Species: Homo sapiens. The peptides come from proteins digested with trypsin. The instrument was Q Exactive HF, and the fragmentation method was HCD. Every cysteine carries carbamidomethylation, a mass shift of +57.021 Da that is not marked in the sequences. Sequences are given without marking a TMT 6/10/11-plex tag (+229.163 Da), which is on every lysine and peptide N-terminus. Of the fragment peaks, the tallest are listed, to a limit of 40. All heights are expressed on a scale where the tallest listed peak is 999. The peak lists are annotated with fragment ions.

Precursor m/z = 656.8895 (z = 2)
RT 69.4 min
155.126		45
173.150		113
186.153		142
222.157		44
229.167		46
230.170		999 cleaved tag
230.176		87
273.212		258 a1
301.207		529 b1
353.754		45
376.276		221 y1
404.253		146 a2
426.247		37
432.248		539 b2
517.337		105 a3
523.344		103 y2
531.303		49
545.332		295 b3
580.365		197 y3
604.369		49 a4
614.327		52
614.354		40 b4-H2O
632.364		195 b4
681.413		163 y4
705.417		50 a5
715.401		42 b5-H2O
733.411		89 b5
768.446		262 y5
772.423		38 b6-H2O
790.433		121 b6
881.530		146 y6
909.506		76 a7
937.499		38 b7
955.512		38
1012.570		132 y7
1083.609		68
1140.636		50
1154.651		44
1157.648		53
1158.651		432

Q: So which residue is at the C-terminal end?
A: Lysine, K.

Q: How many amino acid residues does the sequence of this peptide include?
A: It has 8 residues.

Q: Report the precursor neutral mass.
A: A neutral mass of 1311.764 Da follows from (m/z − 1.00728) × 2.

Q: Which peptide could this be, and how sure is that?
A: AMLSTGFK, 99%